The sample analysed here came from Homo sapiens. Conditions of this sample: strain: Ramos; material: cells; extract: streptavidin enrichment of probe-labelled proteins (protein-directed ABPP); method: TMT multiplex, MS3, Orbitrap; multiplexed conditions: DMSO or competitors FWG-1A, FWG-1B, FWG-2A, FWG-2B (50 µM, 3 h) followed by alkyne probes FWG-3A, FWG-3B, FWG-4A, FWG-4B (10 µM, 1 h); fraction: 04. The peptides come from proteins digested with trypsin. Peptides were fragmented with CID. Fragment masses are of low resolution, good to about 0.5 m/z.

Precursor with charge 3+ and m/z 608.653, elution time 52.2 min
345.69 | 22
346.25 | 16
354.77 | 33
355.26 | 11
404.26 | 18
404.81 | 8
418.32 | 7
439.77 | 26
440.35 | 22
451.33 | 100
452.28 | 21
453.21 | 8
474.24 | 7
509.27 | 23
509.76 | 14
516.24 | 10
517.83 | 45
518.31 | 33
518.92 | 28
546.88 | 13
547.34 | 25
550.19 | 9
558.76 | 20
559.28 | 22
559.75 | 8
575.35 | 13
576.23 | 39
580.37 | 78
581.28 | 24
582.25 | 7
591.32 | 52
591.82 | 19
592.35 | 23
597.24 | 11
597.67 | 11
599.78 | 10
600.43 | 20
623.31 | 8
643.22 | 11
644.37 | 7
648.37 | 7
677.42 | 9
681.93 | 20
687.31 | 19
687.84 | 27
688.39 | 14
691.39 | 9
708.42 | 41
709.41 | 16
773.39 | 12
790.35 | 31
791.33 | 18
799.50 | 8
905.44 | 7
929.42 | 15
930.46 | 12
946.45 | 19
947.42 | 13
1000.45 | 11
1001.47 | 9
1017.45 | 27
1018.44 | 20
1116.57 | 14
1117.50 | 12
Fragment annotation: 451.33 -> y1 +K[+304.2071], 580.37 -> y2 +E, 708.42 -> y3 +Q, 354.77 -> y3^2+, 404.26 -> y4^2+ +V, 439.77 -> y5^2+ +A, 517.83 -> y7^2+ +GV, 591.32 -> y8^2+ +F, 648.37 -> y9^2+ +N, 643.22 -> b6, 790.35 -> b7 +F, 946.45 -> b9 +GV, 1017.45 -> b10 +A, 1116.57 -> b11 +V, 558.76 -> b11^2+, 687.31 -> b13^2+ +QE, 691.39 -> y3-17, 452.28 -> y1 iso1, 581.28 -> y2 iso1, 709.41 -> y3 iso1, 947.42 -> b9 iso1, 1018.44 -> b10 iso1, 1117.50 -> b11 iso1
Sequences that fit: {"IEDGNNFGVAVQEK[+304.2071]": "99%"}
Calculated mass: 1822.9386 Da | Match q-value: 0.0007 | Source protein: Proteasome activator complex subunit 1 (PSME1, Q06323) | Species: Homo sapiens | Order not fixed by the main ion series: I1-N5, G8-V9